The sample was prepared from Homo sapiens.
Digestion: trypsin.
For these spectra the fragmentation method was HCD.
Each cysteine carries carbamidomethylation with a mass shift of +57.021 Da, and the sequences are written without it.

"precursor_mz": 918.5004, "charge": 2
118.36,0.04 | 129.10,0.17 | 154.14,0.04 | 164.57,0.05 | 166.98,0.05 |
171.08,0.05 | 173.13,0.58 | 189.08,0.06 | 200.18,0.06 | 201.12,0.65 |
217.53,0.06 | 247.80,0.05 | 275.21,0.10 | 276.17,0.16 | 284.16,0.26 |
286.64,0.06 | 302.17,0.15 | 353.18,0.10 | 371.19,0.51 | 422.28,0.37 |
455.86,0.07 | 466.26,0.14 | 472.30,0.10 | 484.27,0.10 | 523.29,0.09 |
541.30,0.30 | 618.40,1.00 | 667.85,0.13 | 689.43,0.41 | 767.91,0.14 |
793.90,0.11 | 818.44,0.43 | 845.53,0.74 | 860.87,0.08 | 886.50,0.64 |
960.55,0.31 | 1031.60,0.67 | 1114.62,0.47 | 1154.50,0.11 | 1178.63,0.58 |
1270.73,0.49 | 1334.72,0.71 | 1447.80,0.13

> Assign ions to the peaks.
275.21  y2
422.28  y3
618.40  y5
689.43  y6
845.53  y8
960.55  y9
1031.60  y10
1178.63  y11
1334.72  y13
667.85  y13++
1447.80  y14
767.91  y15++
818.44  y16++
201.12  b2
302.17  b3
129.10  y1-H2O
1114.62  y11-CH4SO
284.16  b3-H2O
371.19  b4-H2O
484.27  b5-H2O
541.30  b6-H2O
173.13  a2
886.50  p-CH4SO++
276.17  internal FK
472.30  internal PVFK

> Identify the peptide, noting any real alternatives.
TVTSLGVM[Oxidation]ADGVAPVFKK, 99%

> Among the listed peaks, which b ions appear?
b2 and b3.

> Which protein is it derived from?
WW domain-binding protein 4 (WBP4, O75554), residues 341 to 358.

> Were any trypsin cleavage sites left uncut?
1, C-terminal to K17.